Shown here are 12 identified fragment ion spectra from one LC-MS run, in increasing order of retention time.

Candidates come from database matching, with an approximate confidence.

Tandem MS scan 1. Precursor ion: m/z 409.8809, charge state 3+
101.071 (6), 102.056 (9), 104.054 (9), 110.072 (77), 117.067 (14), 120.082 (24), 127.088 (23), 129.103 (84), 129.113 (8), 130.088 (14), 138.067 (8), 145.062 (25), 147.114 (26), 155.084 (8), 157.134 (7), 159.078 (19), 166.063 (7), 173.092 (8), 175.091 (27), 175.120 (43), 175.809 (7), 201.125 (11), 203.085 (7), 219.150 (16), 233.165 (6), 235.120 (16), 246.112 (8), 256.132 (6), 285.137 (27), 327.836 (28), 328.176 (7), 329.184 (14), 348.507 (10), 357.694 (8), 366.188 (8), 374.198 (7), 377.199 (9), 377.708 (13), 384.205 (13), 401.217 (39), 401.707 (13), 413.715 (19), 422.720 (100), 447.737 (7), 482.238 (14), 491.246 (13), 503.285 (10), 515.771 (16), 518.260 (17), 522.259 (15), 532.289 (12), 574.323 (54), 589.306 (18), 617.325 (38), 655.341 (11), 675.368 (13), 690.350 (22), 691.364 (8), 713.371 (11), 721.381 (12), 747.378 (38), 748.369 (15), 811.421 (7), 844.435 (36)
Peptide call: VFHPGTGGGKDR 0.99
PTMs: none
Assigned peaks:
110.072,H immonium
120.082,F immonium
127.088,int PG-CO
129.113,R immonium
155.084,int PG
159.078,int GT
175.120,y1
219.150,a2
235.120,int HP
256.132,int PGT
285.137,int FH
327.836,y10 3+
366.188,b3-H2O
374.198,y8 2+
384.205,b3
401.217,y3-NH3
413.715,y9-H2O 2+
422.720,y9 2+
482.238,y10-H2O 2+
491.246,y10 2+
518.260,b11-H2O 2+
532.289,y5
589.306,y6
690.350,y7
747.378,y8
844.435,y9

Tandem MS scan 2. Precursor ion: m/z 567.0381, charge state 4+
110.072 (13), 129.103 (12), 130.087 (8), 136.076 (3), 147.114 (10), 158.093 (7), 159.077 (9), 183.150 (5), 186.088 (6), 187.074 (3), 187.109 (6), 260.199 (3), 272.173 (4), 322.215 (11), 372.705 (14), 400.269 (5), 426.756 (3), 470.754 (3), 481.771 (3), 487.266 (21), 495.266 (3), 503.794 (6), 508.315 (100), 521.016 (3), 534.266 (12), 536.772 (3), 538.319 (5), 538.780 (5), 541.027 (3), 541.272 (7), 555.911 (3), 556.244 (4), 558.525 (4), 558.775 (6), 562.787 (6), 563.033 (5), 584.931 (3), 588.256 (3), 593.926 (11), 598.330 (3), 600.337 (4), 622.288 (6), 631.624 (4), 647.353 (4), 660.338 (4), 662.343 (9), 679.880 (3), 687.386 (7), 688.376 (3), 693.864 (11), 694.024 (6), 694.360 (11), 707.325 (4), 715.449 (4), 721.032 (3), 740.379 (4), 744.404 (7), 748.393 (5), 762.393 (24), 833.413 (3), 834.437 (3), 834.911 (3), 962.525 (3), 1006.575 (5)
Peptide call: NATHDRTHYYPGHDNLLIK 0.99
PTMs: none
Assigned peaks:
110.072,H immonium
129.103,y1-H2O
130.087,y1-NH3
136.076,Y immonium
147.114,y1
158.093,a2
186.088,b2
260.199,y2
426.756,y7 2+
503.794,y9 2+
555.911,b14 3+
556.244,b14 3+ M+1
562.787,precursor-NH3 4+
563.033,precursor-NH3 4+ M+1
593.926,b15 3+
631.624,b16 3+
660.338,y16 3+
694.024,y17 3+
694.360,y17 3+ M+1
707.325,b12 2+
715.449,y6
1006.575,y9

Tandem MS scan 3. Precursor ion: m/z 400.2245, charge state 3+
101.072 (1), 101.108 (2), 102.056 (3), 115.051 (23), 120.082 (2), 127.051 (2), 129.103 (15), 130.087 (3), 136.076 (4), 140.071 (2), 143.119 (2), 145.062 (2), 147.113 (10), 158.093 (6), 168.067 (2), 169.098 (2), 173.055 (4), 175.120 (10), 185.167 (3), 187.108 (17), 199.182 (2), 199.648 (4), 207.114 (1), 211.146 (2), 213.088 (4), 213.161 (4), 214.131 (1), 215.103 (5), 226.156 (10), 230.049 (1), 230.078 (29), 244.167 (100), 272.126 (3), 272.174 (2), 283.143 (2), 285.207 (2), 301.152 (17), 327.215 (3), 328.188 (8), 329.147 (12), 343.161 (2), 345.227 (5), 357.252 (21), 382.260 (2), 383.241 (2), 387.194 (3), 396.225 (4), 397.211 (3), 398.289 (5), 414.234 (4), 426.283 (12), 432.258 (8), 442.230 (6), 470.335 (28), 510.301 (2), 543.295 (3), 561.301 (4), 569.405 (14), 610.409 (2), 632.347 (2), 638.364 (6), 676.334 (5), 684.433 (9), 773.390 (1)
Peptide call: GRLVPDESGLR 0.90
PTMs: none
Assigned peaks:
102.056,E immonium
158.093,y1-NH3
175.120,y1
214.131,b2
327.215,b3
345.227,y3
387.194,y7 2+
398.289,a4
426.283,b4
432.258,y4
543.295,y5-H2O
561.301,y5
638.364,b6
676.334,y6

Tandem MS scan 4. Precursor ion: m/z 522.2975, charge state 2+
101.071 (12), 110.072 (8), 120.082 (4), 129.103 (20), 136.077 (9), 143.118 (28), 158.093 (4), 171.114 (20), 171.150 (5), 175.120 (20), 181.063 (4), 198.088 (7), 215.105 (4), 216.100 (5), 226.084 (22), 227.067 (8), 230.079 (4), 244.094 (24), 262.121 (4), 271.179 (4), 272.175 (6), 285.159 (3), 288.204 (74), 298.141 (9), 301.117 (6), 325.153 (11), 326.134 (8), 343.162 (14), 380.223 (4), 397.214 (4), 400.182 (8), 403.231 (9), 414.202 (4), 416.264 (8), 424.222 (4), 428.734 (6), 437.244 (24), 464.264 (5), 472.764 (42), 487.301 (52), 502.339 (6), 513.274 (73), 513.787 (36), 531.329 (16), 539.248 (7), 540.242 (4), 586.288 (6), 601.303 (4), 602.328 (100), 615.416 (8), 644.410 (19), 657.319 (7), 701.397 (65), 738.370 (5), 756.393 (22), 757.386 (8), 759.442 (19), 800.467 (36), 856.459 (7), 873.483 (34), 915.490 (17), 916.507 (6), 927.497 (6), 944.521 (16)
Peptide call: VANDLKDLR 0.99
PTMs: none
Assigned peaks:
143.118,a2
158.093,y1-NH3
171.114,b2
175.120,y1
230.079,int ND
271.179,y2-NH3
285.159,b3
288.204,y2
301.117,int AND
343.162,int NDL
380.223,y6 2+
400.182,b4
403.231,y3
414.202,int ANDL
428.734,y7-NH3 2+
437.244,y7 2+
472.764,y8 2+
513.274,b5
513.787,precursor-NH3 2+
531.329,y4
644.410,y5
756.393,b7
759.442,y6
856.459,y7-NH3
873.483,y7
927.497,y8-NH3
944.521,y8

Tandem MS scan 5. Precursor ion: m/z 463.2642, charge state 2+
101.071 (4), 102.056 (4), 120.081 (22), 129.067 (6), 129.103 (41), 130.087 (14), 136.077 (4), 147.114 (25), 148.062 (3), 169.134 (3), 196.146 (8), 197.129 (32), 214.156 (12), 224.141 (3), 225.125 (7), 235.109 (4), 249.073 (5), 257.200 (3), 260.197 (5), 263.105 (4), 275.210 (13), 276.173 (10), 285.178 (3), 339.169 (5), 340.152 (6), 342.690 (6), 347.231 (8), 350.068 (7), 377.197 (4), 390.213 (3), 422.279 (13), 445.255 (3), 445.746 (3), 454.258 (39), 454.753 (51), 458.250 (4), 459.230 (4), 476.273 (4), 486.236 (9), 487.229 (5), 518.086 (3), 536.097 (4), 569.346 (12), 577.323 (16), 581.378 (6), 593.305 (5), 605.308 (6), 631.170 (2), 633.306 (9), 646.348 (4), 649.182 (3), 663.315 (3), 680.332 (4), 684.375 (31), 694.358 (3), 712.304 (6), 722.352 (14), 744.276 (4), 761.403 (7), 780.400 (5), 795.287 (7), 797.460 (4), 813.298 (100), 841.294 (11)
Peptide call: QIDFFKK 0.99
PTMs: none
Assigned peaks:
101.071,a1
120.081,F immonium
129.103,y1-H2O
130.087,y1-NH3
147.114,y1
214.156,a2
224.141,b2-H2O
225.125,b2-NH3
235.109,int DF-CO
257.200,y2-H2O
263.105,int DF
275.210,y2
276.173,int FK
285.178,y4 2+
339.169,b3-H2O
340.152,b3-NH3
342.690,y5 2+
390.213,b6 2+
422.279,y3
454.258,precursor-H2O 2+
454.753,precursor-NH3 2+
486.236,b4-H2O
569.346,y4
633.306,b5-H2O
684.375,y5
761.403,b6-H2O
797.460,y6

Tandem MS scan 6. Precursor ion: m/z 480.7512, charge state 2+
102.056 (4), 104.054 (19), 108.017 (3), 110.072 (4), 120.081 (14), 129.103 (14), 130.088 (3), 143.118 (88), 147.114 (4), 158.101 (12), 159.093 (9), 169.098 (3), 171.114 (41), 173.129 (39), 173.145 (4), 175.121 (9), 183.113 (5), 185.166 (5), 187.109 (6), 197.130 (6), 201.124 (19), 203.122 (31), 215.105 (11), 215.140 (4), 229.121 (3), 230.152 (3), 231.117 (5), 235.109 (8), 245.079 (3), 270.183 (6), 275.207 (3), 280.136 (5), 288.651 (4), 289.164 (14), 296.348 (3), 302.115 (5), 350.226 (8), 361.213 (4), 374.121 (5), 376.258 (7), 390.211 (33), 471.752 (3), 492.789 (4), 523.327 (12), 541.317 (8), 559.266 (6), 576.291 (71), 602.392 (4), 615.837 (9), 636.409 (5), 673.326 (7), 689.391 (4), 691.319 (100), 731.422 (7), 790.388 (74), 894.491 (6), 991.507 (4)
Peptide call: GIVDWTGGR 0.99
PTMs: none
Assigned peaks:
143.118,a2
159.093,W immonium
171.114,b2
175.121,y1
187.109,int VD-CO
215.105,int VD
270.183,b3
280.136,y5-NH3 2+
288.651,y5 2+
289.164,y3
302.115,int DW
390.211,y4
471.752,precursor-H2O 2+
559.266,y5-NH3
576.291,y5
691.319,y6
790.388,y7

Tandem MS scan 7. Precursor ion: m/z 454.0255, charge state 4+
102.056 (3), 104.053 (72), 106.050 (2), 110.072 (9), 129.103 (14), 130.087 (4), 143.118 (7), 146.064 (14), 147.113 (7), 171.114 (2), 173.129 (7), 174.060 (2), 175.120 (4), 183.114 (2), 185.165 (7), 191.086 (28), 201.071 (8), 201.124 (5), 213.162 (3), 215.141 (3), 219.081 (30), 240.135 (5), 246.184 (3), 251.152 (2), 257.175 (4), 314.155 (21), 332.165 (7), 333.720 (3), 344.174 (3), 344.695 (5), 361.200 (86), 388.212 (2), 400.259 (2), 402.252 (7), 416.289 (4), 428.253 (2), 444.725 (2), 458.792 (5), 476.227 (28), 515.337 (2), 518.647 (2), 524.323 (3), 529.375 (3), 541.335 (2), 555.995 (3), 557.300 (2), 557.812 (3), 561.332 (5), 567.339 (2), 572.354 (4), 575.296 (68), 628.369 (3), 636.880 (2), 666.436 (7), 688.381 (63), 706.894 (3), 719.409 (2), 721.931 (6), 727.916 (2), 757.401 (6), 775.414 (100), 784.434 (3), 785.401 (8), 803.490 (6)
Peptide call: LEKGIENLIHHIGIVK 0.90
PTMs: none
Assigned peaks:
102.056,E immonium
110.072,H immonium
129.103,y1-H2O
130.087,y1-NH3
147.113,y1
215.141,a2
246.184,y2
333.720,y6 2+
400.259,a4
402.252,y7 2+
416.289,y4
428.253,b4
458.792,y8 2+
515.337,y9 2+
524.323,y14 3+
529.375,y5
541.335,b5
567.339,y15 3+
572.354,y10 2+
628.369,y11-NH3 2+
636.880,y11 2+
666.436,y6
719.409,b13-NH3 2+
721.931,y13 2+
727.916,b13 2+
784.434,b7
803.490,y7

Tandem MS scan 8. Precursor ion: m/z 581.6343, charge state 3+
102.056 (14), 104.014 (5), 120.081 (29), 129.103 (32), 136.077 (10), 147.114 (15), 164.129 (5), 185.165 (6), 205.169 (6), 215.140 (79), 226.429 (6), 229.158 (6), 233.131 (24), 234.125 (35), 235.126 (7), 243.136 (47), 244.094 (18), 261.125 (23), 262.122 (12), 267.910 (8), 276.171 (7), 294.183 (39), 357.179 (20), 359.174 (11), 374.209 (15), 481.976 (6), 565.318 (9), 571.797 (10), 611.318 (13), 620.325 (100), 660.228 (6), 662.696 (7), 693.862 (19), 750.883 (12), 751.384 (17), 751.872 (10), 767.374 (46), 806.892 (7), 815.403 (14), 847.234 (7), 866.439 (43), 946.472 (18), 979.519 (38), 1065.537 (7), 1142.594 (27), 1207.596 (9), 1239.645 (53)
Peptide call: LENFPYLVSDRDFK 0.99
PTMs: none
Assigned peaks:
102.056,E immonium
120.081,F immonium
129.103,y1-H2O
136.077,Y immonium
147.114,y1
215.140,a2
233.131,int PY-CO
234.125,int NF-CO
243.136,b2
244.094,int EN
261.125,int PY
262.122,int NF
276.171,y2-H2O
294.183,y2
357.179,b3
359.174,int NFP
374.209,int PYL
565.318,y4
571.797,y9 2+
611.318,y10-H2O 2+
620.325,y10 2+
693.862,y11 2+
750.883,y12 2+
751.384,y12 2+ M+1
767.374,y6
806.892,y13-NH3 2+
815.403,y13 2+
866.439,y7
979.519,y8
1142.594,y9
1239.645,y10

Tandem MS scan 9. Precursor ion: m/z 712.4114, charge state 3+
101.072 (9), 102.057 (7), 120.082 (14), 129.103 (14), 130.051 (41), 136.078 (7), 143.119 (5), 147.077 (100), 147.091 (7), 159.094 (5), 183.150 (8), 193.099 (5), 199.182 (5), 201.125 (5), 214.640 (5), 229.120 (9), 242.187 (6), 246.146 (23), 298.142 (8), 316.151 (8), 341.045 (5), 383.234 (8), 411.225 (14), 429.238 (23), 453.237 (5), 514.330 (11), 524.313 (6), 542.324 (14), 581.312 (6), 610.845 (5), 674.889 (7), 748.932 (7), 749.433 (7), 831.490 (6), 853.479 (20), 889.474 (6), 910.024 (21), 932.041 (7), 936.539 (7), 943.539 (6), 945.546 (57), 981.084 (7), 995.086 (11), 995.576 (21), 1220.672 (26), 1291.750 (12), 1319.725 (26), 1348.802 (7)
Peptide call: LDSLIKPPGSLGRLEELAVQ 0.90
PTMs: none
Assigned peaks:
101.072,Q immonium
102.057,E immonium
130.051,y1-NH3
147.077,y1
201.125,a2
229.120,b2
242.187,int IK
246.146,y2
298.142,b3-H2O
316.151,b3
411.225,b4-H2O
429.238,b4
514.330,a5
524.313,b5-H2O
542.324,b5
853.479,b16 2+
910.024,b17 2+
936.539,b18-H2O 2+
945.546,b18 2+
995.086,b19 2+

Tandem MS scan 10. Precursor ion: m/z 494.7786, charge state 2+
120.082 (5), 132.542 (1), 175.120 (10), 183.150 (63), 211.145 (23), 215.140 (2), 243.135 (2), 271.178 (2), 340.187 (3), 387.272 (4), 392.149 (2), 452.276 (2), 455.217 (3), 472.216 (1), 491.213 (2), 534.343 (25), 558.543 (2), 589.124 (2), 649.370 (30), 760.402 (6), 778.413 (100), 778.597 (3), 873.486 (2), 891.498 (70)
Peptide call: PLEIFVDR 0.98
PTMs: none
Assigned peaks:
120.082,F immonium
175.120,y1
183.150,a2
211.145,b2
215.140,int LE-CO
243.135,int LE
340.187,b3
649.370,y5
760.402,y6-H2O
778.413,y6
873.486,y7-H2O
891.498,y7

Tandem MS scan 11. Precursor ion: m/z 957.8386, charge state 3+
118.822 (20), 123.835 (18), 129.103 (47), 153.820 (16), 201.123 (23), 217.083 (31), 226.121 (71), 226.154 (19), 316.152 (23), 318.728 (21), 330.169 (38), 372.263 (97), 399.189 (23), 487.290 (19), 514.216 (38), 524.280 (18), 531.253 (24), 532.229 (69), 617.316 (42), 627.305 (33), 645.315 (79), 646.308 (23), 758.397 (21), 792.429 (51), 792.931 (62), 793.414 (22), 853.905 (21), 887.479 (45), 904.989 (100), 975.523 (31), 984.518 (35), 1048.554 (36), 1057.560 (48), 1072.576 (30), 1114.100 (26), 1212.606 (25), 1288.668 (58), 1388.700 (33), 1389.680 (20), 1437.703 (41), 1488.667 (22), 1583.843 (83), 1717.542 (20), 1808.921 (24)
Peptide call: TDLSDIIFGTPQPVVSEANMGVLDPKK 0.90
PTMs: none
Assigned peaks:
129.103,y1-H2O
201.123,int LS
217.083,b2
226.121,int PQ
226.154,int PK
316.152,int DLS
330.169,b3
372.263,y3
399.189,b4-H2O
487.290,y4
514.216,b5-H2O
532.229,b5
617.316,a6
627.305,b6-H2O
645.315,b6
758.397,b7
792.429,y15 2+
792.931,y15 2+ M+1
904.989,y17 2+
984.518,y9-NH3
1048.554,y20-H2O 2+
1057.560,y20 2+
1072.576,y10
1114.100,y21 2+
1288.668,y12
1583.843,b15

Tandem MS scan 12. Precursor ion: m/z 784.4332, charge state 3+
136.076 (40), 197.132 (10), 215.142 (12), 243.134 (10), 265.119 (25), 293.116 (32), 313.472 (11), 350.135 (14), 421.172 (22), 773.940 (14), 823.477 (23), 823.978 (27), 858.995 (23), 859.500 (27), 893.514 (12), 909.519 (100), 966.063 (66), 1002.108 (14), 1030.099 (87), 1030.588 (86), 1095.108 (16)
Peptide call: YEGAITAVSYAEILLNQAIRR 0.90
PTMs: none
Assigned peaks:
136.076,Y immonium
215.142,int IT
243.134,int EI
265.119,a2
293.116,b2
350.135,b3
421.172,b4
773.940,y13 2+
823.477,y14 2+
823.978,y14 2+ M+1
858.995,y15 2+
859.500,y15 2+ M+1
909.519,y16 2+
966.063,y17 2+
1030.099,y19 2+

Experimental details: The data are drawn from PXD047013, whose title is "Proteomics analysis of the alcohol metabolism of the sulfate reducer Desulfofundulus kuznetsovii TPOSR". organism=Desulfofundulus sp. TPOSR. Experimental condition: strain: TPOSR (DSM 110707); genome: GCF_011393055.1; material: cells; treatment: methanol (20 mM) as electron donor; time: mid-exponential phase. enzyme=trypsin. The spectra come from Orbitrap Exploris 480, and fragmentation was by HCD.